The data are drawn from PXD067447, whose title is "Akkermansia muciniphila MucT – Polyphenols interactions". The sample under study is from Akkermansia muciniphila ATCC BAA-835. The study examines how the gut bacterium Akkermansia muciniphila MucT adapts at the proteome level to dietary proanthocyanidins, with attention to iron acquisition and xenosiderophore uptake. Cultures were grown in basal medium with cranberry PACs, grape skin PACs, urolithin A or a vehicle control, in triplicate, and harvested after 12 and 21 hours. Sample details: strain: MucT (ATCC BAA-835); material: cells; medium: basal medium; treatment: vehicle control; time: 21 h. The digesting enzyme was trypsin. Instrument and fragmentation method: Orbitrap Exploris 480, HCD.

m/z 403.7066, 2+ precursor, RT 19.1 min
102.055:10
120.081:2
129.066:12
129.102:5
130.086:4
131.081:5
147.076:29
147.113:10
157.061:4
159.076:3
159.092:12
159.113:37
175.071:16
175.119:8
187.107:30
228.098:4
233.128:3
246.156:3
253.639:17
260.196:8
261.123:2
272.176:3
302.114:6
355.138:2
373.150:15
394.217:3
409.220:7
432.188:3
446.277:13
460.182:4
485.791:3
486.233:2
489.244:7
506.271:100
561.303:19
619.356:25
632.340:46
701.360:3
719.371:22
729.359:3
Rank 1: SSADWIK
Est. probability: 99%
Modifications: none | Theoretical neutral mass: 805.3970 Da | Bond coverage: 6 of 6 | Protein: Glucan endo-1,3-beta-D-glucosidase (Amuc_0724, B2UQ26) | Location: 83-89 | Species: Akkermansia muciniphila | Order not shown by the fragments: none
Interpreted peaks:
102.055:10 <?>
120.081:2 <?>
129.066:12 <?>
129.102:5 <y1-H2O>
130.086:4 <y1-NH3>
131.081:5 <?>
147.076:29 <a2>
147.113:10 <y1>
157.061:4 <b2-H2O>
159.076:3 <?>
159.092:12 <immonium W>
159.113:37 <?>
175.071:16 <b2>
175.119:8 <?>
187.107:30 <?>
228.098:4 <b3-H2O>
233.128:3 <?>
246.156:3 <?>
253.639:17 <?>
260.196:8 <y2>
261.123:2 <?>
272.176:3 <?>
302.114:6 <?>
355.138:2 <?>
373.150:15 <int. ADW>
394.217:3 <?>
409.220:7 <?>
432.188:3 <?>
446.277:13 <y3>
460.182:4 <int. SADW>
485.791:3 <?>
486.233:2 <int. ADWI>
489.244:7 <?>
506.271:100 <?>
561.303:19 <y4>
619.356:25 <?>
632.340:46 <y5>
701.360:3 <y6-H2O>
719.371:22 <y6>
729.359:3 <?>